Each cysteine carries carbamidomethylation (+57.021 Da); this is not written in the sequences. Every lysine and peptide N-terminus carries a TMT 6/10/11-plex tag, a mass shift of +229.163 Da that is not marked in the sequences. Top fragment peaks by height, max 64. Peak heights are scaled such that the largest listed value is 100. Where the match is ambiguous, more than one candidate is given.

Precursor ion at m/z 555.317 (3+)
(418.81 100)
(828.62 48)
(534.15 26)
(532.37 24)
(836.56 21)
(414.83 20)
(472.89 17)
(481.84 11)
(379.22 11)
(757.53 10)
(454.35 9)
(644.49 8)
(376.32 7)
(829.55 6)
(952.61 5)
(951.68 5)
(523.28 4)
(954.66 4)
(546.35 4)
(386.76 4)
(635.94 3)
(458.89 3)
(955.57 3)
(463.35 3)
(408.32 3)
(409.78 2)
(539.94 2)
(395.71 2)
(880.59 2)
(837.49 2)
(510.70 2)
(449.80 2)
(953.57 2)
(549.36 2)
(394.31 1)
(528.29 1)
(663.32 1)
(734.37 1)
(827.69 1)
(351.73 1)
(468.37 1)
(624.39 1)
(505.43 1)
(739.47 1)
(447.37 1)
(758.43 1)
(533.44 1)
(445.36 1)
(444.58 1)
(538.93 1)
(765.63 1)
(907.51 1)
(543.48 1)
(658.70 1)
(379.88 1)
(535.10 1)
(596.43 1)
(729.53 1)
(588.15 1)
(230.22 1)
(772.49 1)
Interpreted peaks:
  376.32 y1+
  379.22 b5++
  409.78 y5-H2O++
  414.83 b6++
  418.81 y5++
  463.35 b7++
  523.28 y2+
  546.35 y8++
  635.94 b10-H2O++
  644.49 b4+
  757.53 b5+
  758.43 b5+ 13C
  828.62 b6+
  829.55 b6+ 13C
  836.56 y5+
  837.49 y5+ 13C
What it could be:
1. EITALAPS(fo)TM(ox)K	fair
2. EITALAPST(fo)M(ox)K	speculative
The fragments leave the site open.
Measured neutral mass: 1662.929 Da

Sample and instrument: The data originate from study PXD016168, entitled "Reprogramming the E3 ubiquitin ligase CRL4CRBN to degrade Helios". The sample was obtained from Homo sapiens. Sample details: run type: fraction series; strain: Jurkat; material: cells; health: T-cell acute lymphoblastic leukemia cell line; time: 4 hours; tmt channels: vehicle (DMSO) x3, ALV1 1 µM, ALV2 1 µM; fraction: 17. Protein digestion was performed with trypsin. Data were collected with CID fragmentation on Orbitrap Fusion Lumos. MS2 resolution: low (0.5 m/z tolerance).